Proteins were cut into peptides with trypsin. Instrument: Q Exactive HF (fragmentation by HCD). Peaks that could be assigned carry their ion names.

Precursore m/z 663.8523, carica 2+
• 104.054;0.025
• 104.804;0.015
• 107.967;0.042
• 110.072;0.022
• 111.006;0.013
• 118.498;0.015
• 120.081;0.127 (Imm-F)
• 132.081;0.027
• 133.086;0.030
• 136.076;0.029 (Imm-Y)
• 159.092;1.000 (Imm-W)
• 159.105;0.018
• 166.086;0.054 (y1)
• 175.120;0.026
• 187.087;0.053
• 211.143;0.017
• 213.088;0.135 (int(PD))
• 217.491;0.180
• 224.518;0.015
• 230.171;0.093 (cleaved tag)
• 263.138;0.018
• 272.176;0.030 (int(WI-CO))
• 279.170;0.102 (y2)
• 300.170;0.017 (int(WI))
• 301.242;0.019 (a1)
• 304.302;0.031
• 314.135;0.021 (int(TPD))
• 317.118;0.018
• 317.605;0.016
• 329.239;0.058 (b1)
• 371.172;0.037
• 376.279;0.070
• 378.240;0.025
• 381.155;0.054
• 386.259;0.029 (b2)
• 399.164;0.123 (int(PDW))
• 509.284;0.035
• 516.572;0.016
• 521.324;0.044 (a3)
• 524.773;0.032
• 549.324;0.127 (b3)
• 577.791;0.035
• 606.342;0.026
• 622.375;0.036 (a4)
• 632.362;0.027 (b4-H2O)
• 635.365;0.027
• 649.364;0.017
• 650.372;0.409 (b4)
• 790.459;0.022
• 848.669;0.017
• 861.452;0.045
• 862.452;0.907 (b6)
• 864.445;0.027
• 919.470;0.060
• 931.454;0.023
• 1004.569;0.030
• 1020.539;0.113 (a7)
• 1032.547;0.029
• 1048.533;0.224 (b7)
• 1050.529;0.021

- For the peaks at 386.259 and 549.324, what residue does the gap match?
  A gap of 163.065 fits tyrosine (Y), residue mass 163.063.

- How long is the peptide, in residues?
  9 residues in total.

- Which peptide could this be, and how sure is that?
  [TMT6plex]-VGYTPDWIF (confidence 99%)

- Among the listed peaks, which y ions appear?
  y1 and y2.